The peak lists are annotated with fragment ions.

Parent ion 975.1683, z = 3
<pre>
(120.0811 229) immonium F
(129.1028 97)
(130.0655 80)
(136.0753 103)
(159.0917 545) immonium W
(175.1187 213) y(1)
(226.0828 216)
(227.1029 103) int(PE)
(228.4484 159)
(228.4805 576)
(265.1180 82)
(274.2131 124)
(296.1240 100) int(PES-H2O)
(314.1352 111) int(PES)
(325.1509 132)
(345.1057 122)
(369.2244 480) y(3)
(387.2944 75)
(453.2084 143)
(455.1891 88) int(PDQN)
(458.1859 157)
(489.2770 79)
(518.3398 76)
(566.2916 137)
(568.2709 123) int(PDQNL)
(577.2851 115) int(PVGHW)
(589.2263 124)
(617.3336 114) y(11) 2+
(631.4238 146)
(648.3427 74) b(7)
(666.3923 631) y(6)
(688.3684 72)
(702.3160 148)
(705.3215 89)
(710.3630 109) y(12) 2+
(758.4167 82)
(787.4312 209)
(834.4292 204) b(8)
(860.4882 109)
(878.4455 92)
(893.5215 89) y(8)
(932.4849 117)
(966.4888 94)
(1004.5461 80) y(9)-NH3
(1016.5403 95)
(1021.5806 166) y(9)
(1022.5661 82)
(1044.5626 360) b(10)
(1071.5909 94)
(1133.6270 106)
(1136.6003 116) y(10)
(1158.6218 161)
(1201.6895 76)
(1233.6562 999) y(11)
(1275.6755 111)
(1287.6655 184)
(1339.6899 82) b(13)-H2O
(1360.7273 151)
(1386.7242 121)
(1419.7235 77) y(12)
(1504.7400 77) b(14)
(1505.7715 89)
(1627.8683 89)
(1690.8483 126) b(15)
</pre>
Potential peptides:
* TGVPVGHWPIPESFWPDQNLPSLPPR, probability 90%
Modified residues: none | Chemical formula: C138H199N35O36 | Error: +0.5 ppm | Matched intensity: 52% | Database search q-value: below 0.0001 | Protein: Integrator complex subunit 6-like (INTS6L, Q5JSJ4) | Protein positions: 280-305 | Neutral mass: 2922.483 Da | Stretches of unproven order: T1-H7, P9-I10, P11-F14, N19-L20, P21-L23

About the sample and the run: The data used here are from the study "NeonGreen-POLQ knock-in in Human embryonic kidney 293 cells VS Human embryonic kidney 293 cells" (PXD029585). This sample is of Homo sapiens origin. Experimental condition: strain: HEK-293T; material: nuclear extract; extract: mNeonGreen-Trap immunoprecipitation. Digested with trypsin. Instrument used: Orbitrap Exploris 480. Fragmentation used: HCD.